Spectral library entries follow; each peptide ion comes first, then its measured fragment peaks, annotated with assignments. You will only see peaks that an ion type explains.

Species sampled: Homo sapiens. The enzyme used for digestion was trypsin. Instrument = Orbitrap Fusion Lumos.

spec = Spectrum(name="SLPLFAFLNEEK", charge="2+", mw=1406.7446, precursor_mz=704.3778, peaks={997.50: (1000, "y8"), 173.13: (711, "a2"), 850.43: (428, "y7"), 1207.63: (382, "y10"), 779.39: (317, "y6"), 604.32: (287, "y10^2"), 129.10: (276, "y1-18"), 147.11: (268, "y1"), 201.12: (244, "b2"), 298.17: (187, "b3"), 519.24: (158, "y4"), 632.32: (149, "y5")})
Probability correct: 99%